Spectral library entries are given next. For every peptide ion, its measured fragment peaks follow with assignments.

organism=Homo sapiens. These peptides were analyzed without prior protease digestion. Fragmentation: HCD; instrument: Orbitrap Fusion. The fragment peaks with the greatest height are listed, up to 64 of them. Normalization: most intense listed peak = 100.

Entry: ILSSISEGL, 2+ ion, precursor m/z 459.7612
84.04	5	imm. E-H2O
84.08	9	?
86.10	100	imm. L/I
87.04	2	?
89.06	11	?
102.05	7	imm. E
103.04	12	?
120.08	2	?
129.10	8	?
132.10	40	y1
133.09	11	?
143.12	20	?
171.11	4	y2-H2O
173.13	6	int LS-CO
173.48	5	?
175.07	2	int SS
177.11	3	?
183.11	2	int LS-H2O
189.09	5	int SE-CO
189.12	39	y2
199.07	3	int SE-H2O
199.18	19	a2
201.12	6	int LS
217.08	12	int SE
227.18	15	b2
252.13	4	?
254.15	2	?
270.14	10	int LSS-H2O
274.10	5	int SEG
288.16	3	int LSS
296.20	3	b3-H2O
300.16	4	y3-H2O
312.16	3	int ISE-H2O
314.21	3	b3
318.17	4	y3
330.17	2	int ISE
355.23	2	?
357.18	3	?
365.22	4	?
383.23	11	b4-H2O
387.19	7	y4-H2O
394.21	4	?
401.24	7	b4
405.20	19	y4
410.65	6	?
443.25	11	?
450.76	3	precursor-H2O²⁺
452.25	2	?
486.33	5	a5
496.31	9	b5-H2O
514.32	8	b5
565.33	2	?
581.29	2	?
583.34	3	b6-H2O
599.30	2	?
601.36	2	b6
674.33	2	y7-H2O
692.35	4	y7
694.38	4	?
712.39	5	b7-H2O
730.40	5	b7
751.40	2	?
769.41	7	b8-H2O
787.42	11	b8
Match probability: 99%

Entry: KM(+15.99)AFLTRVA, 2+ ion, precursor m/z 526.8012
84.04	4	?
84.08	100	imm. K-NH3
86.10	31	imm. L/I
101.11	6	a1
102.09	4	?
110.07	9	?
118.09	3	?
120.08	18	imm. F
129.10	66	?
136.08	32	?
167.12	4	?
173.13	3	?
173.48	9	?
173.49	9	?
177.10	6	?
186.12	5	?
191.10	10	?
195.11	12	?
197.13	6	?
212.14	14	b2-CH4SO
215.14	5	?
219.08	5	?
219.11	6	?
233.16	4	?
241.13	8	?
249.16	19	?
266.15	4	?
276.14	5	b2
277.16	7	?
302.15	5	?
332.20	5	int AFL
345.23	5	y3
394.17	5	?
400.15	3	?
430.76	4	?
432.74	5	b7²⁺
446.27	9	y4
476.74	3	?
482.78	8	?
486.29	6	?
494.80	36	precursor-CH4SO²⁺
501.28	4	?
509.78	3	?
517.76	4	?
518.30	14	?
519.29	4	?
559.36	19	y5
589.35	5	?
604.36	3	?
647.34	3	?
660.42	4	?
665.41	3	?
672.39	4	?
693.41	8	?
706.43	29	y6
758.37	4	?
776.38	14	?
777.46	68	y7
787.45	5	?
833.47	8	?
860.50	56	y8-CH4SO
862.46	5	?
863.51	8	?
924.50	29	y8
Match probability: 99%

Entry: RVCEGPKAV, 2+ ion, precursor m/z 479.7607
84.04	1	imm. E-H2O
84.08	37	imm. K-NH3
86.10	2	?
101.11	2	imm. K
102.05	2	imm. E
110.07	2	?
110.10	2	?
112.09	2	imm. R-NH3
115.09	2	?
118.09	6	y1
127.09	2	int GP-CO
129.10	46	?
140.08	1	?
143.12	3	?
147.11	1	?
155.08	2	int GP
155.12	4	?
157.11	3	?
169.13	1	?
173.49	2	?
189.12	6	y2
197.13	2	?
197.16	2	?
200.14	3	int KA
201.09	4	?
211.16	9	?
226.15	14	int PK
228.18	1	a2
239.15	2	b2-NH3
246.18	2	?
256.18	2	b2
272.12	3	?
283.18	3	int GPK
317.22	3	y3
321.65	2	b6²⁺
354.21	1	int GPKA
359.19	4	b3
376.70	3	b7-H2O²⁺
385.70	8	b7²⁺
401.17	1	?
407.22	7	?
412.22	22	b8-H2O²⁺
421.22	35	b8²⁺
430.23	6	?
443.21	3	?
456.76	1	?
460.23	9	a4
470.76	3	precursor-H2O²⁺
471.20	4	b4-NH3
488.23	26	b4
500.23	1	?
511.26	1	?
517.26	16	a5
527.24	7	b5-H2O
528.22	6	b5-NH3
545.25	100	b5
642.30	8	b6
659.33	25	?
667.32	1	?
713.38	2	?
717.38	5	?
753.37	2	b7-NH3
770.40	19	b7
830.46	3	?
Match probability: 99%

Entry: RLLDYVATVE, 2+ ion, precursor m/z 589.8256
84.04	4	imm. E-H2O
84.08	8	?
86.10	10	imm. L/I
102.05	4	imm. E
110.07	3	?
120.08	4	?
129.10	13	?
130.05	7	y1-H2O
136.08	15	imm. Y
143.12	3	?
148.06	36	y1
155.08	5	?
155.12	2	?
173.13	14	int TV-CO
173.48	9	?
201.12	10	int TV
225.17	6	?
226.15	3	?
229.12	2	y2-H2O
247.13	36	y2
253.17	3	b2-NH3
254.15	5	?
348.18	9	y3
380.72	5	b6²⁺
383.28	5	b3
400.30	3	?
416.24	4	b7²⁺
419.21	8	y4
426.32	5	?
457.76	26	b8-H2O²⁺
466.76	19	b8²⁺
481.28	12	b4-NH3
493.20	2	?
493.30	7	?
498.30	60	b4
502.30	4	?
505.23	5	?
507.29	100	b9-H2O²⁺
516.30	23	b9²⁺
540.74	2	?
549.74	16	?
551.89	3	?
580.82	18	precursor-H2O²⁺
597.65	3	?
598.03	3	?
644.34	3	b5-NH3
647.18	3	?
661.37	57	b5
674.39	4	?
732.44	18	a6
743.41	2	b6-NH3
760.44	50	b6
803.48	15	a7
831.47	50	b7
860.50	3	?
887.50	4	?
888.50	10	?
904.52	12	a8
914.51	76	b8-H2O
928.37	3	?
932.52	63	b8
1003.59	9	a9
1031.59	27	b9
1060.53	3	?
Match probability: 99%

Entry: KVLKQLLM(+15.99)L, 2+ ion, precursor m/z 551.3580
84.04	8	imm. Q-NH3
84.08	74	imm. K-NH3
86.10	100	imm. L/I
101.07	5	imm. Q
110.07	23	?
118.09	8	?
120.08	8	?
129.10	81	?
132.10	10	y1
136.08	9	?
138.06	9	?
141.10	5	?
155.12	7	?
169.13	8	?
173.13	12	?
175.11	15	?
180.10	5	?
183.11	9	?
183.15	8	?
187.11	5	?
197.13	6	?
197.17	7	?
199.18	10	?
200.14	39	?
201.12	7	?
213.09	5	?
215.14	18	y2-CH4SO
227.18	6	?
228.14	16	?
233.13	5	?
242.15	9	?
255.15	9	?
279.14	18	y2
341.26	8	b3
342.13	6	?
370.25	7	int LKQ
371.23	5	?
398.30	5	?
400.17	5	?
437.22	19	?
445.30	6	?
453.81	10	?
483.33	7	int LKQL
485.81	6	b8²⁺
492.74	4	?
519.36	16	precursor-CH4SO²⁺
529.26	7	?
542.85	4	precursor-NH3²⁺
596.42	5	?
618.24	7	?
679.46	10	?
710.50	5	b6
731.32	16	?
743.45	6	?
761.47	5	y6
778.53	5	?
810.55	5	y7-CH4SO
823.58	13	b7
861.48	6	?
872.42	9	?
873.43	41	?
874.55	14	y7
927.45	14	?
973.62	9	y8
Match probability: 99%

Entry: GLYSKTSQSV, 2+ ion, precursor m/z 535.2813
84.04	5	imm. Q-NH3
84.08	14	imm. K-NH3
86.10	40	imm. L/I
99.94	2	?
101.07	7	imm. Q
110.07	2	?
118.09	20	y1
129.10	28	?
132.10	3	?
136.08	93	imm. Y
143.12	100	a2
159.11	10	?
171.08	3	?
171.11	38	b2
173.13	4	?
173.48	3	?
187.11	5	y2-H2O
205.12	38	y2
216.10	6	int SQ
216.13	12	int SK
223.11	4	int YS-CO
251.10	5	int YS
289.15	5	?
315.17	4	y3-H2O
317.18	3	int SKT
333.18	4	y3
334.18	14	b3
361.66	3	?
379.20	6	int YSK
421.21	7	b4
441.22	5	y8-H2O²⁺
441.72	2	y8-NH3²⁺
450.23	38	y8²⁺
460.70	3	?
467.74	7	b9-H2O²⁺
476.74	13	b9²⁺
480.25	6	int YSKT
514.26	3	?
516.74	3	?
517.27	5	?
521.26	6	y5
526.28	33	precursor-H2O²⁺
532.27	5	b5-NH3
549.30	6	b5
619.31	4	?
620.28	3	?
632.33	3	?
649.35	17	y6
677.33	3	?
695.34	7	?
701.35	2	?
718.37	5	y7-H2O
719.36	7	?
736.38	59	y7
764.36	3	?
782.37	7	?
847.43	5	b8-H2O
865.44	30	b8
881.44	7	y8-H2O
882.43	7	y8-NH3
899.45	79	y8
934.46	4	b9-H2O
937.40	2	?
952.47	10	b9
Match probability: 99%